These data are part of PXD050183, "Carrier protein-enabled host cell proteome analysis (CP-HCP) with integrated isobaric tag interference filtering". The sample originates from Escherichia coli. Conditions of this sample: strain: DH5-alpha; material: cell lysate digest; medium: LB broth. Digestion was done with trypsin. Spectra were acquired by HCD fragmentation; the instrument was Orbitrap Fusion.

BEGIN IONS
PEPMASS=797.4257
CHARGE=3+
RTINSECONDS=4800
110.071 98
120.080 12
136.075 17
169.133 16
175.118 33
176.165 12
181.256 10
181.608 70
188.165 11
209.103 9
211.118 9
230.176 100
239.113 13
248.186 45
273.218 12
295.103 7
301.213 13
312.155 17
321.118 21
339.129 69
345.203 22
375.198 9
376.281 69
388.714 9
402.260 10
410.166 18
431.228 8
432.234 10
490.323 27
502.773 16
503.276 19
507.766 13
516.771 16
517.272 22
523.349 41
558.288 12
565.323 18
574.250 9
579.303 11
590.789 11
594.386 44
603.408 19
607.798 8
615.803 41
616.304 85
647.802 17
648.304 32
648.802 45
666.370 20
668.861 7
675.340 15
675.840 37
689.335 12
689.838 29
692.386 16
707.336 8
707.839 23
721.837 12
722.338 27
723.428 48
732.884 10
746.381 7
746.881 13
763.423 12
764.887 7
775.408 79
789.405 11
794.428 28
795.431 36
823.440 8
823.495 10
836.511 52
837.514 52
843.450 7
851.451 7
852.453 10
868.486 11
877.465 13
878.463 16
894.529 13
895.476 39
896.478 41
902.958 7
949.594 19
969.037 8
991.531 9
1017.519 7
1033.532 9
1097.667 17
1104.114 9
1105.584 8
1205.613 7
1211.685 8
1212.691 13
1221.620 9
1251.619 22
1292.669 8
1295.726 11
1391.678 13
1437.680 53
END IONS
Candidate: [TMT6plex]-ATYTQTHM[Oxidation]DFIIEAFK[TMT6plex] (confidence 0.99)
Formula: C104[13C]8H170N22[15N]2O31S
Theoretical neutral mass: 2389.2394 Da
Mass error: +6.6 ppm
Matched intensity: 32%
Bonds covered: 15 of 15
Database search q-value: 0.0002
Organism: Escherichia coli
Precursor neutral mass: 2389.255 Da
Residues whose order the peaks leave open: none
Assigned peaks:
376.281 y1
523.349 y2
594.386 y3
723.428 y4
836.511 y5
949.594 y6
1211.685 y8
301.213 b1
402.260 b2
565.323 b3
666.370 b4
794.428 b5
895.476 b6
516.771 b7^2+
647.802 b9^2+
877.465 b6-18
878.463 b6-17
507.766 b7-18^2+
273.218 a1
110.071 H immonium
120.080 F immonium
136.075 Y immonium
837.514 y5 isotope
896.478 b6 isotope